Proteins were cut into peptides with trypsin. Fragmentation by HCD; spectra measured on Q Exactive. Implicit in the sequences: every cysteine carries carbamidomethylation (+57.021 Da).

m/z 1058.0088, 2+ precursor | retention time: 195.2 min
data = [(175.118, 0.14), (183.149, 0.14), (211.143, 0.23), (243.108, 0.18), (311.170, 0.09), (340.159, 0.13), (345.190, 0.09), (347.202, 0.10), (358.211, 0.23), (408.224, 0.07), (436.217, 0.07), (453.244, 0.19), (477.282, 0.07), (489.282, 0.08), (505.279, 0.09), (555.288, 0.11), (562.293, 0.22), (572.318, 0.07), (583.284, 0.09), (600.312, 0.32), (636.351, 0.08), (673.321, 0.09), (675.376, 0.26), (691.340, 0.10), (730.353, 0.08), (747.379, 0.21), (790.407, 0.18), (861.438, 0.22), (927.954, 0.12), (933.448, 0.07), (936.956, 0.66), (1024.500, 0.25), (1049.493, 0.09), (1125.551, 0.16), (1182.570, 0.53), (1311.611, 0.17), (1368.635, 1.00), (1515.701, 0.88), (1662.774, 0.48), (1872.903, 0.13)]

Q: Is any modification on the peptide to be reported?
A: Modified: yes (deamidation on N14).

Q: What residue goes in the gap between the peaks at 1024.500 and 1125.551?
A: The match is threonine (T): gap 101.051, residue mass 101.048.

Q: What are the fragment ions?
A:
175.118: y1
347.202: y3
562.293: y5
675.376: y6
790.407: y7
861.438: y8
1024.500: y9
1125.551: y10
1182.570: y11
1311.611: y12
1368.635: y13
1515.701: y14
1662.774: y15
1872.903: y17
936.956: y17++
243.108: b3
340.159: b4
453.244: b5
600.312: b6
747.379: b7
933.448: b9
927.954: y17-H2O++
436.217: b5-NH3
583.284: b6-NH3
730.353: b7-NH3
572.318: a6
1049.493: p-NH3++
183.149: internal PL-CO
211.143: internal PL
358.211: internal PLF
408.224: internal LFF
505.279: internal PLFF
691.340: internal PLFFGE

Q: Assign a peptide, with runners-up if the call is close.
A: GGQPLFFGEGTYAN(+0.98)LSQTAR (confident, 99%)

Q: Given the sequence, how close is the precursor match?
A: Computed m/z 1058.0107, giving -1.8 ppm error.

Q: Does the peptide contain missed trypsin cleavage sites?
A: The peptide contains none.

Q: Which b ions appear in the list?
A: b3, b4, b5, b6, b7 and b9.